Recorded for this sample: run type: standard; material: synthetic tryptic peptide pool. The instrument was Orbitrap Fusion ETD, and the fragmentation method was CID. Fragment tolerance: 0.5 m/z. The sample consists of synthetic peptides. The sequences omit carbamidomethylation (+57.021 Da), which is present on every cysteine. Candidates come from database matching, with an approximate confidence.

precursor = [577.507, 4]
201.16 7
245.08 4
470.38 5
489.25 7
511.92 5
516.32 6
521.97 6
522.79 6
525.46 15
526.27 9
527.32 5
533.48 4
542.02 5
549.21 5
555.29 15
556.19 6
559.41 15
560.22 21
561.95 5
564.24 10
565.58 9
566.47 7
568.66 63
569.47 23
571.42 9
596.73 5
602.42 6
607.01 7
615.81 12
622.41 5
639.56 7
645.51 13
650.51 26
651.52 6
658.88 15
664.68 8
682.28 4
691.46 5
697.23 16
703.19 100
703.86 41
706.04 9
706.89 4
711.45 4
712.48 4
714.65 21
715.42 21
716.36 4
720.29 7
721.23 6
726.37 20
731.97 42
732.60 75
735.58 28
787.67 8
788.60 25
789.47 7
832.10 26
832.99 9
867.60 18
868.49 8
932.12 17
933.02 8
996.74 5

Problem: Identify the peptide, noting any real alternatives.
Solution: LSDEEASFESEQANKDHNEK 99%

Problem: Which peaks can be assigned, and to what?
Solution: b2 = 201.16 | y14^3 = 555.29 | y10^2 = 607.01 | b6 = 645.51 | y11^2 = 650.51 | y18^3 = 703.19 | y12-H2O^2 = 706.04 | b7 = 732.60 | y13^2 = 788.60 | y14^2 = 832.10 | y15^2 or y7-NH3 = 867.60 | y16^2 = 932.12 | y17^2 = 996.74

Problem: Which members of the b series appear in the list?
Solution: b2, b6 and b7.

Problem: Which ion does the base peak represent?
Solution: At m/z 703.19: y18^3, corresponding to the last 18 residues (DEEASFESEQANKDHNEK), charge 3+.

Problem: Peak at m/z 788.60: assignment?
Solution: The peak at m/z 788.60 is assigned to y13^2, which represents the last 13 residues (FESEQANKDHNEK), charge 2+.